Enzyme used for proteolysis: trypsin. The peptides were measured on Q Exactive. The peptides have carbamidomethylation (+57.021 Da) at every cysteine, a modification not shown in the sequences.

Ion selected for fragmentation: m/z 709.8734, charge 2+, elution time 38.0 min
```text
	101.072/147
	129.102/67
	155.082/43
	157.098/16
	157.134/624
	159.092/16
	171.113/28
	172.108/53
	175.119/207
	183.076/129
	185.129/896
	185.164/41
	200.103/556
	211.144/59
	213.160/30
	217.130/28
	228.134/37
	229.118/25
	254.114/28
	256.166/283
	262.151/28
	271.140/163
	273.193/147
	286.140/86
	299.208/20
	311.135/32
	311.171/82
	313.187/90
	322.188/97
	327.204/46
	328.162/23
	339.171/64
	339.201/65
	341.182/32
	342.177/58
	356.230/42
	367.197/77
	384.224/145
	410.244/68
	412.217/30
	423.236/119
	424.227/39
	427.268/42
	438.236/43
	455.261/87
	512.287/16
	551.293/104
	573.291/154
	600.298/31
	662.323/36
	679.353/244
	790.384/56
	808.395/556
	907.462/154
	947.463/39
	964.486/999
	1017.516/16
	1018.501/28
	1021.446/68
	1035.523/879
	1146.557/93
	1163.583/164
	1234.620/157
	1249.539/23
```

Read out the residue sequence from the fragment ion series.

A precursor at m/z 709.8734 with charge 2+ means a neutral mass of 1417.732 Da.

y series, read from the C-terminus, starting from water plus a proton (19.018):
y1 175.119: +156.101 = R
y2 322.188: +147.069 = F
y3 423.236: +101.048 = T
y4 551.293: +128.057 = Q
y5 679.353: +128.060 = Q
y6 808.395: +129.042 = E
y7 907.462: +99.067 = V
y8 964.486: +57.024 = G
y9 1035.523: +71.037 = A
y10 1163.583: +128.060 = Q
y11 1234.620: +71.037 = A
Remainder from the last y ion to MH+: 184.12 = a gap, perhaps A + L/I

b series from the N-terminal end, starting value H+ (1.007):
b2 185.129: +184.122 = a gap, perhaps A + L/I
b3 256.166: +71.037 = A
b4 384.224: +128.058 = Q
b5 455.261: +71.037 = A
b6 512.287: +57.026 = G

Sequence with mass gaps: [gap 184.122]AQAGVEQQTFR.

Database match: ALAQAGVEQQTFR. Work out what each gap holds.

184.122 Da is AL, whose residues add up to 184.121.
The peptide's calculated mass is 1417.731 Da.

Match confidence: high
Peak assignments: 101.07 imm Q; 129.10 internal GV-CO; 157.10 internal GV; 157.13 a2; 172.11 internal AQ-CO; 175.12 y1; 185.13 b2; 200.10 internal AQ; 228.13 internal AGV; 229.12 internal VE; 256.17 b3; 271.14 internal AQA; 286.14 internal GVE; 313.19 internal LAQ; 322.19 y2; 328.16 internal AQAG; 356.23 a4; 367.20 b4-NH3; 384.22 b4; 423.24 y3; 427.27 a5; 438.24 b5-NH3; 455.26 b5; 512.29 b6; 551.29 y4; 573.29 y10-H2O(2+); 662.32 y5-NH3; 679.35 y5; 790.38 y6-H2O; 808.40 y6; 907.46 y7; 947.46 y8-NH3; 964.49 y8; 1017.52 y9-H2O; 1018.50 y9-NH3; 1035.52 y9; 1146.56 y10-NH3; 1163.58 y10; 1234.62 y11